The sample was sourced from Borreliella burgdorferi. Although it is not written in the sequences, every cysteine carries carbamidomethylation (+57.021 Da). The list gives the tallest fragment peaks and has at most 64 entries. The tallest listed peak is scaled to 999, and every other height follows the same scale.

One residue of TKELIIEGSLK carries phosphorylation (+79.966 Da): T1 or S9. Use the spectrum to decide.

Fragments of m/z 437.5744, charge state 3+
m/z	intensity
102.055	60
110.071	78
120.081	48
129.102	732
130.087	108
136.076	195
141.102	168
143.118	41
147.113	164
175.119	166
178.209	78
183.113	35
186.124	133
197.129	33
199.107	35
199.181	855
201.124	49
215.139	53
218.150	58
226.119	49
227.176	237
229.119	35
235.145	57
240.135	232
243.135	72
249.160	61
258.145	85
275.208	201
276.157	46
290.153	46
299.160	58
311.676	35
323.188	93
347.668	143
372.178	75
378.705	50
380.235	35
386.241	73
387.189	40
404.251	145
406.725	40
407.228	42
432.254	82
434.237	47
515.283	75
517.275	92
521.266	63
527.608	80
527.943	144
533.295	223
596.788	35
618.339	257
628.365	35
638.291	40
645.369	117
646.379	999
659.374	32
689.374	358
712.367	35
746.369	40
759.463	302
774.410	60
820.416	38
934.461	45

y5 at 533.295, y6 at 646.379 and y7 at 759.463 can be explained by T1 but not by S9. The modification is on T1: T[Phospho]KELIIEGSLK.

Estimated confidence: confident
Identified fragments: 102.055 (imm. E), 129.102 (y1-H2O), 130.087 (y1-NH3), 147.113 (y1), 258.145 (y5-H2O^2), 380.235 (y7^2), 386.241 (y4-H2O), 387.189 (internal IEGS), 404.251 (y4), 515.283 (y5-H2O), 533.295 (y5), 628.365 (y6-H2O), 646.379 (y6), 759.463 (y7)